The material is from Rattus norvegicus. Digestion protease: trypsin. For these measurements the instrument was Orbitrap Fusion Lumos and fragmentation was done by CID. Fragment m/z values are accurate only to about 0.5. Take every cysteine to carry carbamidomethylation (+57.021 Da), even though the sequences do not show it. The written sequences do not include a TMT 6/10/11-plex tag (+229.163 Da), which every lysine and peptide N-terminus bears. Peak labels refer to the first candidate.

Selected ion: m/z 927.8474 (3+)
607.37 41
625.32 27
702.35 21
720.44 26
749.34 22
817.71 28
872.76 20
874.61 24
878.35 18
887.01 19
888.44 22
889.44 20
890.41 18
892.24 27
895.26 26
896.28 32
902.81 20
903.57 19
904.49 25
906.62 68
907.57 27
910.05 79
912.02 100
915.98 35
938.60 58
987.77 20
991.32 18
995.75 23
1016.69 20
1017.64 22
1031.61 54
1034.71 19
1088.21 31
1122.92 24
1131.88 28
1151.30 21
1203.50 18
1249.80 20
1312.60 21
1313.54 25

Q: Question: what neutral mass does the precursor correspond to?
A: M = (m/z − 1.00728) × 3 = 2780.520 Da.

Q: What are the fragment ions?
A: 607.37 -> y4 | 720.44 -> y5 | 906.62 -> y6 | 1034.71 -> y7 | 1249.80 -> b6 | 625.32 -> b6++ | 874.61 -> b11++ | 938.60 -> b12++ | 1031.61 -> b13++ | 1088.21 -> b14++ | 1131.88 -> b15++ | 1203.50 -> b17++ | 888.44 -> y6-H2O | 1017.64 -> y7-NH3 | 1151.30 -> b16-H2O++ | 702.35 -> y5-H2O or b8++ | 907.57 -> y6 13C

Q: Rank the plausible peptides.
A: TWVEKFPGACLQWLSGSK - firm, 99%

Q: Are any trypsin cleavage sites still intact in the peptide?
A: Missed cleavages: 1; C-terminal to K5.